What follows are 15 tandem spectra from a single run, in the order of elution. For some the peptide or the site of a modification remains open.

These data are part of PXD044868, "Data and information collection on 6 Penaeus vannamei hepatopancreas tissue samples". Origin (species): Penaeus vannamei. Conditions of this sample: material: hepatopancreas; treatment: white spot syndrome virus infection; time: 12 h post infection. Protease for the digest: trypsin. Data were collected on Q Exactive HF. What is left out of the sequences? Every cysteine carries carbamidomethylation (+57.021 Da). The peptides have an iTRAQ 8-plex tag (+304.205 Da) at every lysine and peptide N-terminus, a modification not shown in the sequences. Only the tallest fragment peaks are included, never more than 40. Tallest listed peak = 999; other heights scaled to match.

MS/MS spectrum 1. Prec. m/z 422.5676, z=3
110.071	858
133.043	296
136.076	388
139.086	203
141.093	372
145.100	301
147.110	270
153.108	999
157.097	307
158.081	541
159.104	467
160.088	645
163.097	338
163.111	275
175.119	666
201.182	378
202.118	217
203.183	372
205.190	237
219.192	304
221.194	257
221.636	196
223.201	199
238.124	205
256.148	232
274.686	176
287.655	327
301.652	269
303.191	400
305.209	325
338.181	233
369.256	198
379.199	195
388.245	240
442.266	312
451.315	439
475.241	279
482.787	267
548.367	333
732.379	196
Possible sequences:
1) TQGSLHYR	98%
Elemental formula: C48[13C]7H88N17[15N]O16 | Calculated mass: 1264.6831 Da | Precursor error: -1.7 ppm | Bond coverage: 4 of 7
Explained peaks: {"110.07": "H immonium", "175.12": "y1", "136.08": "Y immonium", "475.24": "y3", "338.18": "y2", "238.12": "y3++", "732.38": "y6"}

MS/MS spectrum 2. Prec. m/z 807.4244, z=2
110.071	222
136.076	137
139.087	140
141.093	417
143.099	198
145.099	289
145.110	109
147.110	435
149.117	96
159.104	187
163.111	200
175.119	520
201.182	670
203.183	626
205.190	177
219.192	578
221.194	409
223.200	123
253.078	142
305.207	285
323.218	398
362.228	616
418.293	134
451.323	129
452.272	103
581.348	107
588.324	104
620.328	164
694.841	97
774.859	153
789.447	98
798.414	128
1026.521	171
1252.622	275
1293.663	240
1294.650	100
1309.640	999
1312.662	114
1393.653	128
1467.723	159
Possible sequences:
1) GPEGTFTTVASSR	90%
Elemental formula: C62[13C]7H112N19[15N]O24 | Calculated mass: 1612.8364 Da | Precursor error: -1.3 ppm | Bond coverage: 4 of 12
Explained peaks: {"362.23": "b1", "175.12": "y1", "1252.62": "y12", "1026.52": "y10", "620.33": "y6", "798.41": "precursor-H2O++", "588.32": "b3"}

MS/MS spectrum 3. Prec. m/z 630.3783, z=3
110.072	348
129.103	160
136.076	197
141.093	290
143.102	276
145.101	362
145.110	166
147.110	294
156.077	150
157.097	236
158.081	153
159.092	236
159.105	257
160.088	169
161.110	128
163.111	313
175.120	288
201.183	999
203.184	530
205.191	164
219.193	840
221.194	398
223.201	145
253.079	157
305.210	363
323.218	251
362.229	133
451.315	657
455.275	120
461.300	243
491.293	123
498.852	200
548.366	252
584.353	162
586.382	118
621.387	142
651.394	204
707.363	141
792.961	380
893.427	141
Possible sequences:
1) WTDADLKK	90%
Elemental formula: C65[13C]21H141N20[15N]3O23 | Calculated mass: 1888.1186 Da | Precursor error: -2.9 ppm | Bond coverage: 4 of 7
Explained peaks: {"451.32": "y1", "305.21": "cleaved tag", "159.09": "W immonium", "498.85": "y3++", "707.36": "b3", "893.43": "b5", "491.29": "b1"}

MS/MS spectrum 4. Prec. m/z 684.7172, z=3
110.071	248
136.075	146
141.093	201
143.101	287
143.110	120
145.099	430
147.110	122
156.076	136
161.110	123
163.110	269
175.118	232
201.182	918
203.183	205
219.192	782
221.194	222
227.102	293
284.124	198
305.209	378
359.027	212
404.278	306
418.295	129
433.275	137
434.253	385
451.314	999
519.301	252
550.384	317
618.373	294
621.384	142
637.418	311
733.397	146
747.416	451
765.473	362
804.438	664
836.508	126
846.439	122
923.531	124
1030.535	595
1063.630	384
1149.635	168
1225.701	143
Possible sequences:
1) VDVEGPEVSAGASVK	99%
Elemental formula: C75[13C]14H150N22[15N]2O30 | Calculated mass: 2051.1360 Da | Precursor error: -3.0 ppm | Bond coverage: 12 of 14
Explained peaks: {"451.31": "y1", "804.44": "b5", "1030.54": "b7", "747.42": "b4", "305.21": "cleaved tag", "765.47": "y5", "550.38": "y2", "637.42": "y3", "404.28": "b1", "618.37": "b3", "519.30": "b2", "284.12": "internal EGP", "836.51": "y6", "923.53": "y7"}

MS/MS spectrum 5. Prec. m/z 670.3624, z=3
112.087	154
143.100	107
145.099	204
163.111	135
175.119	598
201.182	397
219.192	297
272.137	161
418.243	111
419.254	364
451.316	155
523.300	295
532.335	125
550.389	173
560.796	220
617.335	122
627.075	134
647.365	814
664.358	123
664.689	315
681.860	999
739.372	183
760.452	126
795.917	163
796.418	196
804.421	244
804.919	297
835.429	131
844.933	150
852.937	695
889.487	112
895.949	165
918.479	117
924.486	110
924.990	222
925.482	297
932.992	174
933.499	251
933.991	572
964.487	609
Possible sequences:
1) NLDIERPSYTNLNR	99%
Elemental formula: C79[13C]7H141N26[15N]O28 | Calculated mass: 2008.0645 Da | Precursor error: +0.5 ppm | Bond coverage: 9 of 13
Explained peaks: {"681.86": "y11++", "647.37": "b3", "964.49": "y8", "175.12": "y1", "419.25": "b1", "664.69": "precursor-NH3+++", "804.92": "b11++ isotope", "523.30": "b6++", "804.42": "b11++", "560.80": "y9++", "796.42": "y13++ isotope", "739.37": "y12++", "795.92": "y13++", "272.14": "y2-NH3", "112.09": "R-NH3 immonium", "760.45": "b4", "532.34": "b2", "664.36": "precursor-H2O+++", "617.34": "y5", "889.49": "b5"}

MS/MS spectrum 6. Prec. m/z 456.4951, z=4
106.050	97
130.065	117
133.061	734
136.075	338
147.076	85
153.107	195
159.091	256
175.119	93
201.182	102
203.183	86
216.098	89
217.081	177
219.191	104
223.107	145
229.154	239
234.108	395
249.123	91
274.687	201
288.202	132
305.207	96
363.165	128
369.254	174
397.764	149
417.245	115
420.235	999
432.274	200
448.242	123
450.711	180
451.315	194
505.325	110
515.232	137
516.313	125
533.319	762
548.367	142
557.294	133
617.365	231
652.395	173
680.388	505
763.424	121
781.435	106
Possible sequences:
1) HDPMDEVFPK	90%
Elemental formula: C68[13C]14H127N19[15N]2O23S | Calculated mass: 1821.9545 Da | Precursor error: -1.7 ppm | Bond coverage: 5 of 9
Explained peaks: {"274.69": "y2++", "451.32": "y1", "450.71": "b5++", "548.37": "y2", "515.23": "b6++", "557.29": "b2"}

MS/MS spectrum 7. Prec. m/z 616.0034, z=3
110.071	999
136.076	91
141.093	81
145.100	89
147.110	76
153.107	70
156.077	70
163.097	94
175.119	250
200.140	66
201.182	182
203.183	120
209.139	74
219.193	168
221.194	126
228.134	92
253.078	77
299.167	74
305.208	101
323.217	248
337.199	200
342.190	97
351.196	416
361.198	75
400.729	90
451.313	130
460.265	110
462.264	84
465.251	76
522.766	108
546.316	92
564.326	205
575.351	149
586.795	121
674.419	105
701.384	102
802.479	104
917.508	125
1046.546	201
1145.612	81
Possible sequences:
1) TGTHVEDQVLSSLR	99%
Elemental formula: C71[13C]7H132N23[15N]O27 | Calculated mass: 1844.9899 Da | Precursor error: -0.8 ppm | Bond coverage: 9 of 13
Explained peaks: {"110.07": "H immonium", "351.20": "b4++", "175.12": "y1", "564.33": "b3", "1046.55": "y9", "575.35": "y5", "917.51": "y8", "586.80": "b8++", "522.77": "b7++", "674.42": "y6", "802.48": "y7", "701.38": "b4", "342.19": "b4-H2O++", "228.13": "internal QV", "546.32": "b3-H2O", "400.73": "b5++", "462.26": "y4", "1145.61": "y10", "465.25": "b6++", "200.14": "internal QV-CO"}

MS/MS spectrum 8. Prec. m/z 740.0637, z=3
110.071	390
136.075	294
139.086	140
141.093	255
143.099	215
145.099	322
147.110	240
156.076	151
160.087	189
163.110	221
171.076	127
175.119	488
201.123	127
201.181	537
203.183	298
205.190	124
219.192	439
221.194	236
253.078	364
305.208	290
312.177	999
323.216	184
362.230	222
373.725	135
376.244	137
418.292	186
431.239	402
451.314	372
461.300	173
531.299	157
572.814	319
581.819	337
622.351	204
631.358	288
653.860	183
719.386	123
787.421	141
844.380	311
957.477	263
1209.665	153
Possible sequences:
1) GRLDDLSTVLSQTTDHR	99%
Elemental formula: C85[13C]7H156N29[15N]O33 | Calculated mass: 2217.1656 Da | Precursor error: +1.6 ppm | Bond coverage: 9 of 16
Explained peaks: {"312.18": "y2", "175.12": "y1", "431.24": "b5++", "110.07": "H immonium", "581.82": "b8++", "572.81": "b8-H2O++", "844.38": "y7", "631.36": "b9++", "957.48": "y8", "362.23": "b1", "622.35": "b9-H2O++", "531.30": "b7++", "373.73": "b4++", "201.12": "internal LS"}

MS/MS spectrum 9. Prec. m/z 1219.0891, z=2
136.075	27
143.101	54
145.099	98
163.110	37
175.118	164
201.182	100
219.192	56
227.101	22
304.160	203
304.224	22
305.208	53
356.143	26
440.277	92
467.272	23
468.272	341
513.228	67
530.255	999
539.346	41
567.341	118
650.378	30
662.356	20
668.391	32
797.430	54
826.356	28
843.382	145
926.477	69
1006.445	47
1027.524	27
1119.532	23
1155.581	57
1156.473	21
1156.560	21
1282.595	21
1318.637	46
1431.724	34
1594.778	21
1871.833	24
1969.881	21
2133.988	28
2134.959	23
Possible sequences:
1) YVTEETQYLYPTDPEER	99%
Elemental formula: C102[13C]7H161N24[15N]O38 | Calculated mass: 2436.1640 Da | Precursor error: -0.1 ppm | Bond coverage: 13 of 16
Explained peaks: {"530.26": "y4", "468.27": "b1", "304.16": "y2", "175.12": "y1", "843.38": "y7", "567.34": "b2", "440.28": "a1", "926.48": "b5", "513.23": "y4-NH3", "1155.58": "b7", "797.43": "b4", "1006.45": "y8", "1318.64": "b8", "539.35": "a2", "1431.72": "b9", "668.39": "b3", "650.38": "b3-H2O", "2133.99": "b15", "826.36": "y7-NH3", "136.08": "Y immonium", "1027.52": "b6", "356.14": "internal PEE", "1119.53": "y9", "227.10": "internal PE", "1594.78": "b10", "1282.60": "y10", "1969.88": "y16"}

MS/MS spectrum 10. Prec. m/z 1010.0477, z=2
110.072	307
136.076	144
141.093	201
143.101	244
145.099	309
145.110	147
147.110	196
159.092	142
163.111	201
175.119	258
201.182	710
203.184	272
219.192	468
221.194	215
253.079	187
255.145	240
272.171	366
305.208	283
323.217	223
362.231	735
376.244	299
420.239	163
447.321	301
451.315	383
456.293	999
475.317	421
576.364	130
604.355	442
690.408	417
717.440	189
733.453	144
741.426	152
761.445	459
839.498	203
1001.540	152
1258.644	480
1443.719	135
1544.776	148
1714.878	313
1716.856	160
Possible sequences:
1) GLTNAPSGFEAVDAIPR	99%
Elemental formula: C82[13C]7H143N24[15N]O28 | Calculated mass: 2018.0740 Da | Precursor error: +3.4 ppm | Bond coverage: 9 of 16
Explained peaks: {"456.29": "y4", "362.23": "b1", "1258.64": "y12", "761.45": "b5", "475.32": "b2", "690.41": "b4", "272.17": "y2", "447.32": "a2", "175.12": "y1", "255.15": "y2-NH3", "741.43": "y7", "1001.54": "precursor-NH3++", "1544.78": "y15", "733.45": "a5", "1443.72": "y14", "576.36": "b3"}

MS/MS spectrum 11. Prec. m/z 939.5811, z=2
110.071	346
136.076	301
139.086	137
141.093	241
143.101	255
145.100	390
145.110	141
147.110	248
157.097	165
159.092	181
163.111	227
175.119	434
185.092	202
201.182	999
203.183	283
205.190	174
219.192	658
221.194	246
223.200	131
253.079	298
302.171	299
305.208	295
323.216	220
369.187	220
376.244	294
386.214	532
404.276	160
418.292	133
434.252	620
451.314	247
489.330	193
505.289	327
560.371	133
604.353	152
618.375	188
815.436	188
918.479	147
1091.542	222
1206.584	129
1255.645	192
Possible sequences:
1) ALAAAGVSVVVAGGK	90%
Elemental formula: C70[13C]14H148N22[15N]2O23 | Calculated mass: 1877.1560 Da | Precursor error: -4.4 ppm | Bond coverage: 4 of 14
Explained peaks: {"376.24": "b1", "451.31": "y1", "489.33": "b2", "560.37": "b3"}
Looks chimeric with: EALGGADSGLKDFESATGIPNR (3+, m/z 938.50): y1 175.12, y3 386.21, b2 505.29, b3 618.38, y8 815.44, b7 918.48, y10 1091.54

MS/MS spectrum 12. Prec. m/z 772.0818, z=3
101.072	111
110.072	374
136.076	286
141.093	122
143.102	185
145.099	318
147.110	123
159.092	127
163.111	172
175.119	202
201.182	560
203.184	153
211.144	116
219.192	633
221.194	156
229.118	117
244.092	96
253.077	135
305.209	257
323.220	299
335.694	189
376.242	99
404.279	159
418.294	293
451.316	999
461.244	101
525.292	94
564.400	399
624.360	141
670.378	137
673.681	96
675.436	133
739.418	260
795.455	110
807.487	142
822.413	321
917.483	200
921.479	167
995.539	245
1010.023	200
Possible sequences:
1) TDSVDVLDAVGSNIVVNHR	90%
Elemental formula: C91[13C]7H164N29[15N]O34 | Calculated mass: 2313.2231 Da | Precursor error: +0.2 ppm | Bond coverage: 6 of 18
Explained peaks: {"110.07": "H immonium", "822.41": "b5", "995.54": "y9", "175.12": "y1", "921.48": "b6", "624.36": "y5", "461.24": "y8-NH3++", "525.29": "y4"}

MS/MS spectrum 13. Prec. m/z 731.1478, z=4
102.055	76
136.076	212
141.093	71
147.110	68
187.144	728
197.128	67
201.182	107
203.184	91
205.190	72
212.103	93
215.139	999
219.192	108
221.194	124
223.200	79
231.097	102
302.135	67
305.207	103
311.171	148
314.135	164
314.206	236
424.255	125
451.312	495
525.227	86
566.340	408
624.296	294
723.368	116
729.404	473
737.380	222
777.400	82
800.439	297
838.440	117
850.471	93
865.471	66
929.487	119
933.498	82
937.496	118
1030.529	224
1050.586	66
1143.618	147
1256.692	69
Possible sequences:
1) NAESAIEALKEYEPEMGK	60%
Explained peaks: {"451.31": "y1", "136.08": "Y immonium", "1143.62": "y15-NH3++", "777.40": "b5", "102.06": "E immonium", "865.47": "y5"}

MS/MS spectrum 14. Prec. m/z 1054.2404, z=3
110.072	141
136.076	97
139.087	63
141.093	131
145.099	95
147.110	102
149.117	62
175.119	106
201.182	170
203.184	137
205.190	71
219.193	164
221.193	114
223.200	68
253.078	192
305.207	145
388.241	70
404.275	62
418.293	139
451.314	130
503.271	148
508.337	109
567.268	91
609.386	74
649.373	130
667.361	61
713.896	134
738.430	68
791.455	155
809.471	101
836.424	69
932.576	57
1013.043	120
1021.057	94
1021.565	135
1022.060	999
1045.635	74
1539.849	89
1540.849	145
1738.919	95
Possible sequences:
1) INITSVLHDEPLEEEQSLAETGK	90%
Elemental formula: C123[13C]14H226N34[15N]2O48 | Calculated mass: 3159.6761 Da | Precursor error: +7.4 ppm | Bond coverage: 9 of 22
Explained peaks: {"791.46": "y5-H2O", "110.07": "H immonium", "418.29": "b1", "713.90": "b10++", "451.31": "y1", "649.37": "b9++", "508.34": "y2", "809.47": "y5", "609.39": "y3", "738.43": "y4", "932.58": "b6"}

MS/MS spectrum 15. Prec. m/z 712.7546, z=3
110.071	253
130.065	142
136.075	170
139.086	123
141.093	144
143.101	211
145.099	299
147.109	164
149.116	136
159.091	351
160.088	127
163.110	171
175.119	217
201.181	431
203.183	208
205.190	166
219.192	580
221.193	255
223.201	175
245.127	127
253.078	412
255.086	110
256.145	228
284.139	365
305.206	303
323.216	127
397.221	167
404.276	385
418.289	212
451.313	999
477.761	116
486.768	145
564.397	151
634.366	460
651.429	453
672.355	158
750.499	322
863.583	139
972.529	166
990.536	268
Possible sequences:
1) VTEPGTTPWLVSLK	99%
Elemental formula: C85[13C]14H162N22[15N]2O27 | Calculated mass: 2135.2452 Da | Precursor error: -1.5 ppm | Bond coverage: 8 of 13
Explained peaks: {"451.31": "y1", "634.37": "b3", "651.43": "y3", "404.28": "b1", "159.09": "W immonium", "750.50": "y4", "990.54": "b7", "397.22": "internal PWL", "972.53": "b7-H2O", "564.40": "y2", "863.58": "y5"}